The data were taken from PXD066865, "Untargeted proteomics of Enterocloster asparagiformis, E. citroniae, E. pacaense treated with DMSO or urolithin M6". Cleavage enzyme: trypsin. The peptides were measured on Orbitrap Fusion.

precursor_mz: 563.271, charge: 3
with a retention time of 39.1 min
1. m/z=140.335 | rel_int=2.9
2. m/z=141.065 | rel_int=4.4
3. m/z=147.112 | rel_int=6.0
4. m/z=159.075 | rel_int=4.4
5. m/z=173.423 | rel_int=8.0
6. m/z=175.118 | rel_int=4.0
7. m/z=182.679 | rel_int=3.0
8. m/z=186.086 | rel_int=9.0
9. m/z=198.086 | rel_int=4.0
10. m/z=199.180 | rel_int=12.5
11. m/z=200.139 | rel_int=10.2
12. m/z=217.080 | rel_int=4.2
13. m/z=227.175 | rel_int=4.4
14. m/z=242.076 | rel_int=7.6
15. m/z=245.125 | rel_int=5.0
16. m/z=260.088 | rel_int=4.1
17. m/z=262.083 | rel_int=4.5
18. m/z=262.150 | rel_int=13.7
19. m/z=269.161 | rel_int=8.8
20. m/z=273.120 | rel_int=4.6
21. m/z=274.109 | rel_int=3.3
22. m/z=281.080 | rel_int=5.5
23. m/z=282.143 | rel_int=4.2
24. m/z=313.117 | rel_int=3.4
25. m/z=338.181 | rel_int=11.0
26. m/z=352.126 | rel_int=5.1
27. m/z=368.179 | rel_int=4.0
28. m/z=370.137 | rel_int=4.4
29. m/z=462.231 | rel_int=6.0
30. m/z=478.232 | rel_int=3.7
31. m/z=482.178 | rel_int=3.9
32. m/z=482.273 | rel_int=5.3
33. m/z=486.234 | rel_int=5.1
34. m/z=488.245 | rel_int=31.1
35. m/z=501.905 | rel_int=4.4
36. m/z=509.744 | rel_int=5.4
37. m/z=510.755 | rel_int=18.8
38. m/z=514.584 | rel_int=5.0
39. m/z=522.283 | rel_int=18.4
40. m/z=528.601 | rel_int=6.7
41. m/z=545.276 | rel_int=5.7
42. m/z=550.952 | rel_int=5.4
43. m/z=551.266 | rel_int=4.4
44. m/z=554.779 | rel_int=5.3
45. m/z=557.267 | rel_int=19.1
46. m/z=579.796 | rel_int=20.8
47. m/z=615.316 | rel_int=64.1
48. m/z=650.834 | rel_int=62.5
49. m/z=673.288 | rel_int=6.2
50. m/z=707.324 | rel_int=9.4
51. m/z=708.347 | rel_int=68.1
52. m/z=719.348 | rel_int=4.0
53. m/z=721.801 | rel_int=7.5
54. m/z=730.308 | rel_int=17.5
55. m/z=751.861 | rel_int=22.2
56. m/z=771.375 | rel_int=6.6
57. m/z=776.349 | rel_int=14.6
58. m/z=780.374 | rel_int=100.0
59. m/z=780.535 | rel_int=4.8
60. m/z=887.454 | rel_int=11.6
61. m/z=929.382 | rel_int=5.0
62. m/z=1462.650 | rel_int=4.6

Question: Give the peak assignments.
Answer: 175.118 y1; 262.150 y2; 462.231 y4; 282.143 y5^2+; 887.454 y9; 522.283 y10^2+; 579.796 y11^2+; 615.316 y12^2+; 650.834 y13^2+; 708.347 y14^2+; 751.861 y15^2+; 780.374 y16^2+; 186.086 b3; 273.120 b4; 245.125 y2-17; 771.375 y16-18^2+; 370.137 b5-18; 557.267 p-18^3+; 217.080 internal ES; 242.076 internal GSD-18; 260.088 internal GSD

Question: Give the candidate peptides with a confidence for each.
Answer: GAGSDAADRPAGVTAESR (prob. 0.99)

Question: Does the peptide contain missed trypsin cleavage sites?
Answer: Zero missed sites.